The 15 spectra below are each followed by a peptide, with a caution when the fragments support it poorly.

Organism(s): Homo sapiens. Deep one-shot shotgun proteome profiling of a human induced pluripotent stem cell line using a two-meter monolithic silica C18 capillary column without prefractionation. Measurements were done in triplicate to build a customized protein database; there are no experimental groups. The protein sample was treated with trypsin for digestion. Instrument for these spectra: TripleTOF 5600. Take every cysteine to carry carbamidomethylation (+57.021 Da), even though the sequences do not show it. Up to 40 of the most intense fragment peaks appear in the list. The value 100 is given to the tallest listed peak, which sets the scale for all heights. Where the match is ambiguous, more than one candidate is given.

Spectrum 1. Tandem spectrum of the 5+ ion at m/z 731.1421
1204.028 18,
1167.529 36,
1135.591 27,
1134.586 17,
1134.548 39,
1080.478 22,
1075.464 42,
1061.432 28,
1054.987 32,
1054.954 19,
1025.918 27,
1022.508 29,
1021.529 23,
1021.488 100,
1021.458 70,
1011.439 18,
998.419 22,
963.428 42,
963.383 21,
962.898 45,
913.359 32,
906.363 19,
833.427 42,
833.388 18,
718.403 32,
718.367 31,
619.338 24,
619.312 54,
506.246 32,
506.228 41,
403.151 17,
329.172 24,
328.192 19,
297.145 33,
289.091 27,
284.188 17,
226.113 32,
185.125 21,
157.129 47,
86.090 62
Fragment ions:
y4: 506.246
y5 +L: 619.312
y6 +V: 718.403
y7 +D: 833.427
y9 +GM: 1021.488
y10 +L: 1134.548
b2 +AI: 185.125
b17++: 998.419
b18++ +I: 1054.954
b20++ +PQ: 1167.529
b9-H2O: 1011.439
b9-H2O++: 506.228
What it could be:
1. AIVDCGFEHPSEVQHECIPQAILGMDVLCQAK (confidence 90%)
Calculated mass: 3650.6990 Da
Intensity explained: 35%
Cleavages seen: 10 of 31
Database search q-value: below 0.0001
Residues whose order the peaks leave open: A1-I2, V3-C17, P19-Q20, A21-I22, G24-M25, C29-K32

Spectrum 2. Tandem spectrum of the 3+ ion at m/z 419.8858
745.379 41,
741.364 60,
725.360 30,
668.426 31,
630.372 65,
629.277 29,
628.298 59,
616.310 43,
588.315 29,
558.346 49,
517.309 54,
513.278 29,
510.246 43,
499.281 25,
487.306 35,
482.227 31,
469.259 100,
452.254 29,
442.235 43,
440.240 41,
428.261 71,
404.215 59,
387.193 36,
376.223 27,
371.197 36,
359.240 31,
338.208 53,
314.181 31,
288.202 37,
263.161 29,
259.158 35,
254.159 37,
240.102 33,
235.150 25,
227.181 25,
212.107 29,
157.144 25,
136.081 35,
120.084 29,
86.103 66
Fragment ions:
y3 +QEK: 404.215
y4++ +L: 259.158
y5 +L: 630.372
b4: 442.235
b6 +AD: 628.298
b7 +L: 741.364
y3-NH3: 387.193
y4-H2O: 499.281
internal-IEQ: 371.197
What it could be:
1. AIEQADLLQEK (confidence 85%)
Calculated mass: 1256.6612 Da
Intensity explained: 26%
Cleavages seen: 4 of 10
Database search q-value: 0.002
Species: Homo sapiens
Residues whose order the peaks leave open: A1-Q4, A5-D6, Q9-K11

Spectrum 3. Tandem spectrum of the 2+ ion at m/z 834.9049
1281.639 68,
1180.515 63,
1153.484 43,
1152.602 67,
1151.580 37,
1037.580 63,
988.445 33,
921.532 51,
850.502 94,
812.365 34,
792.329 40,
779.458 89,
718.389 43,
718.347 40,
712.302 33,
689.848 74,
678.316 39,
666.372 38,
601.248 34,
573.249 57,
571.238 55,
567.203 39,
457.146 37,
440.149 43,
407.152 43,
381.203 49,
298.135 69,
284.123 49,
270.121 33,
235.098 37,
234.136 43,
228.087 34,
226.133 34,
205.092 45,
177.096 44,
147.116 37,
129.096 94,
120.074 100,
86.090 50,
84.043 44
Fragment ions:
y1 +K: 147.116
y3 +FS: 381.203
y6 +TLA: 666.372
y7 +I: 779.458
y8 +A: 850.502
y9 +A: 921.532
y11 +DD: 1151.580
Imm-E-H2O: 84.043
What it could be:
1. YAGPEDDAAITLAFSK (confidence 90%)
Calculated mass: 1667.8043 Da
Intensity explained: 22%
Cleavages seen: 7 of 15
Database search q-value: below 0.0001
Species: Homo sapiens
Residues whose order the peaks leave open: Y1-E5, T11-A13, F14-S15

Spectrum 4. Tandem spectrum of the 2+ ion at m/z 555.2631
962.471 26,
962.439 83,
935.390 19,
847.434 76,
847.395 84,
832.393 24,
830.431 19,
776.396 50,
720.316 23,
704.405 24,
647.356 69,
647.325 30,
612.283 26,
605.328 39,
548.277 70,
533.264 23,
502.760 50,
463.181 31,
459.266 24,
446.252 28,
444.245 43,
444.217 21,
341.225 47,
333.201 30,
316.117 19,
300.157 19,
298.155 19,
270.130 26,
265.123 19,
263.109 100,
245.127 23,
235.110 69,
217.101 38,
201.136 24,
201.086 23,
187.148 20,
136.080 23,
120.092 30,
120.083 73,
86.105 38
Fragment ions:
y4: 548.277
y5 +V: 647.356
y6 +E: 776.396
y7 +A: 847.434
y8 +D: 962.471
b4: 463.181
y3-NH3: 444.217
a2: 235.110
internal-AEV: 300.157
internal-DAE: 316.117
Imm-F: 120.083
What it could be:
1. FDAEVSQWK (confidence 99%)
Calculated mass: 1108.5189 Da
Intensity explained: 34%
Cleavages seen: 5 of 8
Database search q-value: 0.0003
Residues whose order the peaks leave open: S6-K9

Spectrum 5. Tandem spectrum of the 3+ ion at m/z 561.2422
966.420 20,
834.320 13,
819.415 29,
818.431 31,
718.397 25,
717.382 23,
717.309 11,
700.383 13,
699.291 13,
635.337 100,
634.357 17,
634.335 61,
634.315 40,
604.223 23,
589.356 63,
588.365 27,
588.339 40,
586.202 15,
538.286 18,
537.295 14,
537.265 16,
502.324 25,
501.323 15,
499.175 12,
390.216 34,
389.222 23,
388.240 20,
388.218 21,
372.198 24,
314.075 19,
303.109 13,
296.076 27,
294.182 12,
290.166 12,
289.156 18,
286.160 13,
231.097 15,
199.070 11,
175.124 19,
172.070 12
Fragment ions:
y3 +SQR: 390.216
y5 +PF: 634.335
b7: 604.223
b8 +I: 717.309
y3-H2O: 372.198
b6-H2O: 499.175
b7-H2O: 586.202
b8-H2O: 699.291
What it could be:
1. AGSDGESIGNCPFSQR (confidence 90%)
Calculated mass: 1680.7162 Da
Intensity explained: 20%
Cleavages seen: 4 of 15
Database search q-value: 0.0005
Species: Homo sapiens
Residues whose order the peaks leave open: A1-S7, G9-C11, P12-F13, S14-R16

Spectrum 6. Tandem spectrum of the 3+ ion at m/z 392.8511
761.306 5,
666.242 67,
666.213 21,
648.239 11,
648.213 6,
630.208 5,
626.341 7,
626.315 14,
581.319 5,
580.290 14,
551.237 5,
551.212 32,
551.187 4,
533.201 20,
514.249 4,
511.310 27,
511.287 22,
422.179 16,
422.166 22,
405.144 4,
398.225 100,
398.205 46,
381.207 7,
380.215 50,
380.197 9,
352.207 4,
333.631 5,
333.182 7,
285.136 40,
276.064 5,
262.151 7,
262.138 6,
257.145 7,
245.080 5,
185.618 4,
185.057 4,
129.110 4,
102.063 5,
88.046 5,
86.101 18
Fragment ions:
y2 +DK: 262.138
y3 +C: 422.166
y4 +E: 551.212
y5 +D: 666.242
b2 +HF: 285.136
b3 +I: 398.225
b4 +L: 511.310
b5 +D: 626.341
y3-NH3: 405.144
y4-H2O: 533.201
y5-H2O: 648.239
y6-H2O: 761.306
b3-H2O: 380.215
internal-DE: 245.080
internal-CD: 276.064
What it could be:
1. HFILDECDK (confidence 90%)
Calculated mass: 1175.5281 Da
Intensity explained: 62%
Cleavages seen: 6 of 8
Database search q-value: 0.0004
Species: Homo sapiens
Residues whose order the peaks leave open: H1-F2, D8-K9

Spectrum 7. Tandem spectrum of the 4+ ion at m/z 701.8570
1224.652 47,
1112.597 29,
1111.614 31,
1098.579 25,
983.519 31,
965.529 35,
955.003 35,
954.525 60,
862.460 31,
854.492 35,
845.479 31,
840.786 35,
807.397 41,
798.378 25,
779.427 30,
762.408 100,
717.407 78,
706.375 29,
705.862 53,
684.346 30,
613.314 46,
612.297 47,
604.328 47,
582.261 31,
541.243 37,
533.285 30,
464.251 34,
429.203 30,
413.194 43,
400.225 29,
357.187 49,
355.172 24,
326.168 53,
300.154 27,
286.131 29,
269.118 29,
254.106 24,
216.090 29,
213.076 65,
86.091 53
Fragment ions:
y5: 533.285
y6 +A: 604.328
y7 +L: 717.407
y11: 1224.652
y13++ +DA: 705.862
y14++ +L: 762.408
y16++ +SL: 862.460
internal-LDA: 300.154
internal-DIP: 326.168
internal-PDLSQA: 612.297
internal-PSSLLD: 613.314
What it could be:
1. GDIPDLSQAPSSLLDALEQHLASLEGK (confidence 90%)
Calculated mass: 2803.4240 Da
Intensity explained: 36%
Cleavages seen: 7 of 26
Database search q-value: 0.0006
Species: Homo sapiens
Residues whose order the peaks leave open: G1-S11, S12-L13, D15-A16, L17-H20, S23-K27

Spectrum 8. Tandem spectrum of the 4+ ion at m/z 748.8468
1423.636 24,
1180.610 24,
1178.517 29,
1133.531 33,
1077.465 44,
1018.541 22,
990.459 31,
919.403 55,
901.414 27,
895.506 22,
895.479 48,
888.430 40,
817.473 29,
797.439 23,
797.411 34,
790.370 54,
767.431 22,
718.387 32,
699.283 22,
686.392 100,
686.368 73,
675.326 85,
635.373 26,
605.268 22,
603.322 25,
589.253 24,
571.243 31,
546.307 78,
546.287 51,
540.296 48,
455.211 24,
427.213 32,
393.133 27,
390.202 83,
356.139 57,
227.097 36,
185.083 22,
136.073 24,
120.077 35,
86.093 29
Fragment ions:
y3 +SQR: 390.202
y5 +GV: 546.307
y7 +DE: 790.370
y8 +E: 919.403
y9 +A: 990.459
y10 +S: 1077.465
y11 +T: 1178.517
b6: 718.387
y8-H2O: 901.414
b8-H2O: 888.430
internal-PEEV: 455.211
internal-PEEVDE: 699.283
What it could be:
1. VLDNYLTSPLPEEVDETSAEDEGVSQR (confidence 90%)
Calculated mass: 2991.3833 Da
Intensity explained: 33%
Cleavages seen: 8 of 26
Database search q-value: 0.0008
Species: Homo sapiens
Residues whose order the peaks leave open: V1-L6, T7-E16, D21-E22, G23-V24, S25-R27

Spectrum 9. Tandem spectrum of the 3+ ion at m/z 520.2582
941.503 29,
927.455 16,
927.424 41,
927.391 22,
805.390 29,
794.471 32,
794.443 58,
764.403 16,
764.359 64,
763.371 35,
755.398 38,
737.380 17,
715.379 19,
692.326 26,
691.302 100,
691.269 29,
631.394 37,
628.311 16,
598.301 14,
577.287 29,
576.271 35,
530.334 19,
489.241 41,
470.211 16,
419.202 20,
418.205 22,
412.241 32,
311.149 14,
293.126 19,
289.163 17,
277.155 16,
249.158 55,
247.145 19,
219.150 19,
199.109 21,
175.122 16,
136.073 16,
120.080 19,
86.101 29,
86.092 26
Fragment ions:
y1 +R: 175.122
y2 +N: 289.163
y3 +E: 418.205
y4 +A: 489.241
y5 +S: 576.271
y6 +D: 691.302
b8: 755.398
b8-H2O: 737.380
What it could be:
1. VLGTSPEAIDSAENR (confidence 99%)
Calculated mass: 1557.7635 Da
Intensity explained: 25%
Cleavages seen: 7 of 14
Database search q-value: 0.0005
Species: Homo sapiens
Residues whose order the peaks leave open: V1-A8

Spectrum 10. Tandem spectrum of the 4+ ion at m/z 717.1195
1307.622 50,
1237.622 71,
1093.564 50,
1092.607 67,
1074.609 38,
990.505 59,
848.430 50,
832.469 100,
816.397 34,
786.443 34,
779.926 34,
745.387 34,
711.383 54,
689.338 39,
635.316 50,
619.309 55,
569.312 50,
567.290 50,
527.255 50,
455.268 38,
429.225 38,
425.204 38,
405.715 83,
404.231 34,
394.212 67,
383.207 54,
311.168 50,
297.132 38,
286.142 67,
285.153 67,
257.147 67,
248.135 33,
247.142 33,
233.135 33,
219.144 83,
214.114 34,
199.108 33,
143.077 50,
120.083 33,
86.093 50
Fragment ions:
y8: 832.469
y10 +PY: 1092.607
b2 +VF: 247.142
b3 +F: 394.212
b8: 848.430
b10 +AA: 990.505
b6-NH3: 689.338
internal-AAAA: 285.153
internal-DLG: 286.142
Imm-L/I: 86.093
Imm-F: 120.083
What it could be:
1. VFFPQSAAAAAAAAAAAAAGSPYSLLDLGSK (confidence 60%)

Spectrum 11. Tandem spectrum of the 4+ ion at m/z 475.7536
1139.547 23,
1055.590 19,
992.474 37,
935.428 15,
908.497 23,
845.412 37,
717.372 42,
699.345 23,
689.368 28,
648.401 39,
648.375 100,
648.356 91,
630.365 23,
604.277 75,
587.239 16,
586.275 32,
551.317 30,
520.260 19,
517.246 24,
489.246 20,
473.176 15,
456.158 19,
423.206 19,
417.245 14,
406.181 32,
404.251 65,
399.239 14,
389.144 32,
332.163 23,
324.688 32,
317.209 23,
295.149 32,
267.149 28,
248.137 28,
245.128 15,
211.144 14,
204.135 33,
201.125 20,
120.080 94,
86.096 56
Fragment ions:
y2 +GK: 204.135
y4 +SL: 404.251
y5 +F: 551.317
y6 +P: 648.375
y6++: 324.688
y9 +FFL: 1055.590
b4: 517.246
b5 +S: 604.277
b6 +L: 717.372
b7 +Q: 845.412
b7++: 423.206
b8 +F: 992.474
b9 +F: 1139.547
y6-H2O: 630.365
b5-H2O: 586.275
b5-NH3: 587.239
b6-H2O: 699.345
a4: 489.246
a6: 689.368
internal-IS: 201.125
internal-LP: 211.144
internal-PF: 245.128
Imm-L/I: 86.096
Imm-F: 120.080
What it could be:
1. KCDISLQFFLPFSLGK (confidence 99%)
Calculated mass: 1898.9964 Da
Intensity explained: 66%
Cleavages seen: 10 of 15
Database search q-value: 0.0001
Species: Homo sapiens
Residues whose order the peaks leave open: K1-I4, S13-L14, G15-K16

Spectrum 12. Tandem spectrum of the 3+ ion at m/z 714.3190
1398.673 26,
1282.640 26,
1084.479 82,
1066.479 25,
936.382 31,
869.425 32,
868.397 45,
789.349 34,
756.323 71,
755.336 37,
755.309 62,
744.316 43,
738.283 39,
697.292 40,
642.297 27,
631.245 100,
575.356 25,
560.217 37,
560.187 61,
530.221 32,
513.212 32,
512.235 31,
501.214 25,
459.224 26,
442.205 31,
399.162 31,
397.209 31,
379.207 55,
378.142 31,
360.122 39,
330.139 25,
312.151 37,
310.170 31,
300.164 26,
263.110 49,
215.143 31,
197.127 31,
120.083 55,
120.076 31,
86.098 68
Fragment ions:
y3 +SYK: 397.209
y4 +D: 512.235
y6 +NE: 755.309
y7 +L: 868.397
y9 +DT: 1084.479
b3 +[Gln->pyro-Glu]-QAF: 330.139
b6 +DDA: 631.245
b7 +I: 744.316
y6-NH3: 738.283
y9-H2O: 1066.479
Imm-L/I: 86.098
Imm-F: 120.083
What it could be:
1. [Gln->pyro-Glu]-QAFDDAIAELDTLNEDSYK (confidence 90%)
Calculated mass: 2139.9484 Da
Intensity explained: 38%
Cleavages seen: 8 of 18
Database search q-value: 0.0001
Species: Homo sapiens
Residues whose order the peaks leave open: Q1-F3, D4-A6, A8-L10, D11-T12, N14-E15, S17-K19

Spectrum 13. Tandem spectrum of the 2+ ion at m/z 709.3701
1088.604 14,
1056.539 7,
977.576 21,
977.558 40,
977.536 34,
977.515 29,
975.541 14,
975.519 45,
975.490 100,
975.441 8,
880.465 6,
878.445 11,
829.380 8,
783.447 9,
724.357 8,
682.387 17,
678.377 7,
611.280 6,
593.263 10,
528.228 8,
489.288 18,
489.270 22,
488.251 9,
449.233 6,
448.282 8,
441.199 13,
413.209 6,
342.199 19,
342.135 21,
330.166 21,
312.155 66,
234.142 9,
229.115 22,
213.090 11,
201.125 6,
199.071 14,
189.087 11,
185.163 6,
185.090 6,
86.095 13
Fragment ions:
y2 +SK: 234.142
y4 +TL: 448.282
y8: 878.445
y9 +P: 975.490
y9++: 488.251
y10 +L: 1088.604
b3 +DTL: 330.166
b2-H2O: 199.071
b3-H2O: 312.155
a2: 189.087
internal-PDEV: 441.199
internal-PDEVS: 528.228
Imm-L/I: 86.095
What it could be:
1. DTLLPDEVSTLSK (confidence 90%)
Calculated mass: 1416.7348 Da
Intensity explained: 42%
Cleavages seen: 5 of 12
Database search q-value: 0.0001
Species: Homo sapiens
Residues whose order the peaks leave open: D1-L3, D6-S9, T10-L11, S12-K13

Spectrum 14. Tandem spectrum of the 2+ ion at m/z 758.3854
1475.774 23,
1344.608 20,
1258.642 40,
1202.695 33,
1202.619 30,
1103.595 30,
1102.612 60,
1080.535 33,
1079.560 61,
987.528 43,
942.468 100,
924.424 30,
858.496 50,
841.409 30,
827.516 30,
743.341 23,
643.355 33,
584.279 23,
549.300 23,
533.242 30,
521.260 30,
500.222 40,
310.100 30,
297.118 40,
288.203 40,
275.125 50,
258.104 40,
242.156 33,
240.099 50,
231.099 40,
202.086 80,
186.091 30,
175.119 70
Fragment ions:
y1 +R: 175.119
y2 +L: 288.203
y7: 858.496
y8 +E: 987.528
y11 +GVD: 1258.642
b2 +EQ: 258.104
b2-H2O: 240.099
b3-H2O: 297.118
What it could be:
1. EQGVDENETLLLR (confidence 85%)
Calculated mass: 1514.7577 Da
Intensity explained: 28%
Cleavages seen: 5 of 12
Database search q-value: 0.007
Species: Homo sapiens
Residues whose order the peaks leave open: E1-Q2, G3-D5, N7-L11

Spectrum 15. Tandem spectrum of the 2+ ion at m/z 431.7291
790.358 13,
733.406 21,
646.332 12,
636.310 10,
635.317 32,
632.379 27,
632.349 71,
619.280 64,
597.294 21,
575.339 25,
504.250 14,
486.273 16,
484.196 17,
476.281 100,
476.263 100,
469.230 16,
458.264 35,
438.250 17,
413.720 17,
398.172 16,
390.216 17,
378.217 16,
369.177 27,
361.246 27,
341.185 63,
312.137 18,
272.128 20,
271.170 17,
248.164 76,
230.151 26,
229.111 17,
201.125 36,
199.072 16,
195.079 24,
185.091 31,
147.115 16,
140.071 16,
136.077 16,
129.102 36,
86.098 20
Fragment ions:
y1 +K: 147.115
y2 +T: 248.164
y3 +L: 361.246
y4 +D: 476.263
y5 +V: 575.339
y6 +G: 632.349
y7 +T: 733.406
y1-H2O: 129.102
y2-H2O: 230.151
y4-H2O: 458.264
b4-H2O: 369.177
b5-H2O: 484.196
b6-H2O: 597.294
Imm-L/I: 86.098
What it could be:
1. ETGVDLTK (confidence 99%)
Calculated mass: 861.4444 Da
Intensity explained: 44%
Cleavages seen: 7 of 7
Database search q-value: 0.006
Species: Homo sapiens
Residues whose order the peaks leave open: none